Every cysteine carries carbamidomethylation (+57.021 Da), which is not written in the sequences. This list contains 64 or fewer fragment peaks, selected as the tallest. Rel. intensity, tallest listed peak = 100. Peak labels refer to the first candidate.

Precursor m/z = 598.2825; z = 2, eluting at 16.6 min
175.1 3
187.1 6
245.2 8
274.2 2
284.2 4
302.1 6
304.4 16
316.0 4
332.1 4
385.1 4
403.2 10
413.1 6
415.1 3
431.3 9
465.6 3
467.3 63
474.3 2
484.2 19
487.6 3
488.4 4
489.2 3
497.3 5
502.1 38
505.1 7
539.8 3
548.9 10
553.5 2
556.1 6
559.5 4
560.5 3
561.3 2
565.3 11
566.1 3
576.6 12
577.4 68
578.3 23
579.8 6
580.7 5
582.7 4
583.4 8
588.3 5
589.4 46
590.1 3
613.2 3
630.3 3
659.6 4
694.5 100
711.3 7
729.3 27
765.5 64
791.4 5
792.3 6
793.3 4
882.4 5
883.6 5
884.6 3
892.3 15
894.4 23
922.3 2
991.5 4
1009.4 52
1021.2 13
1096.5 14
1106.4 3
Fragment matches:
y_1	175.1
y_2	304.4
y_3	467.3
y_5	694.5
y_6	765.5
y_7	894.4
y_8	1009.4
y_9	1096.5
y_9(2+)	548.9
b_2	187.1
b_3	302.1
b_4	431.3
b_5	502.1
b_7	729.3
b_8	892.3
b_9	1021.2
y_8-18	991.5
b_3-18	284.2
b_4-18	413.1
b_5-18	484.2
b_7-18	711.3
a_3	274.2
a_4	403.2
parent-18(2+)	589.4
Best candidate: VSDEAVQYER
Conf.: near certain
Formula: C50H78N14O20 | Calculated mass: 1194.5517 Da | Precursor error: -1.0 ppm | Intensity explained: 68% | Bonds covered: 8 of 9 | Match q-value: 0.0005 | Taxon: Anaerotignum neopropionicum | Precursor neutral mass: 1194.550 Da | Order not fixed by the main ion series: V6-Q7

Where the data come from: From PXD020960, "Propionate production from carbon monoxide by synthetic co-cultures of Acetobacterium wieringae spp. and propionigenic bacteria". The study covers Acetobacterium wieringae and Anaerotignum neopropionicum DSM 3847. Proteolysis was carried out with trypsin. Which instrument and fragmentation? LTQ Orbitrap and CID. Fragment m/z values are accurate only to about 0.5.